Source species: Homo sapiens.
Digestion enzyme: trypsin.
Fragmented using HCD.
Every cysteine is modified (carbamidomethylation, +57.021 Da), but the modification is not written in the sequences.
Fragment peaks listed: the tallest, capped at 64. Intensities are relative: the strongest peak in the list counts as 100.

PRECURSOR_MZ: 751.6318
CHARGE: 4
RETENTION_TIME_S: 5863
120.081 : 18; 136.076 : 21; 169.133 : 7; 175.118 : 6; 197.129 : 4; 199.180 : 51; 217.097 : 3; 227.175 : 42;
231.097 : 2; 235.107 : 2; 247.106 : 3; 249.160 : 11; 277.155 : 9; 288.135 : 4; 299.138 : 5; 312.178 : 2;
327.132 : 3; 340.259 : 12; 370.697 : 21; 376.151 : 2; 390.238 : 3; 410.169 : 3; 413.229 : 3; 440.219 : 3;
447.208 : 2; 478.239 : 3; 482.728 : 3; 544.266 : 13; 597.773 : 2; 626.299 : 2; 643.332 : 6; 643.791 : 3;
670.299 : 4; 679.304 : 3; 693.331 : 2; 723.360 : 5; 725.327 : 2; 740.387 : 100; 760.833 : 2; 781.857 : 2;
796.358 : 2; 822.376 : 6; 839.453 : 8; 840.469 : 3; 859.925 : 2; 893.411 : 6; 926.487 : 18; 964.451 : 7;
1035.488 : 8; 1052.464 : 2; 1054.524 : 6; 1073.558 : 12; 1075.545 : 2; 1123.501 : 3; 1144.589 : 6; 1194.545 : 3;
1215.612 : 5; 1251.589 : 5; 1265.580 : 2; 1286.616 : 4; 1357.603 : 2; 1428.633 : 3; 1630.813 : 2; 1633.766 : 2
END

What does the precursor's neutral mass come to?
It is 3002.498 Da, since (m/z − 1.00728) × 4 gives that value.

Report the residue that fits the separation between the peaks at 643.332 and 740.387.
The spacing comes out at 97.055. That corresponds to proline (P), residue mass 97.053.

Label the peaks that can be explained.
175.118 [y1 +R] | 312.178 [y2 +H] | 413.229 [y3 +T] | 544.266 [y4 +M] | 643.332 [y5 +V] | 740.387 [y6 +P] | 370.697 [y6^2] | 839.453 [y7 +V] | 926.487 [y8 +S] | 1073.558 [y9 +F] | 1144.589 [y10 +A] | 1630.813 [y15] | 1054.524 [y20^2] | 227.175 [b2 +II] | 340.259 [b3 +L] | 626.299 [y5-NH3] | 723.360 [y6-NH3] | 199.180 [a2] | 169.133 [int(VP-CO)] | 197.129 [int(VP)] | 217.097 [int(FS-H2O)] | 231.097 [int(TE)] | 235.107 [int(FS)] | 249.160 [int(LY-CO)] | 277.155 [int(LY)] | 299.138 [int(YY-CO)] | 327.132 [int(YY)] | 390.238 [int(ILY)] | 440.219 [int(LYY)] | 478.239 [int(PGSHV)] | 120.081 [imm(F)] | 136.076 [imm(Y)]

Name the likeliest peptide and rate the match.
1. IILYYTEPGSHVSQEAAAFSVPVMTHR - secure

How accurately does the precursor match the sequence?
Calculated m/z 751.6313 implies an error of +0.7 ppm.

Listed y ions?
y1, y2, y3, y4, y5, y6, y7, y8, y9, y10, y15 and y20.

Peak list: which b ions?
b2 and b3.

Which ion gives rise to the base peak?
Assignment for m/z 740.387: y6, i.e. the last 6 residues (PVMTHR), charge 1+.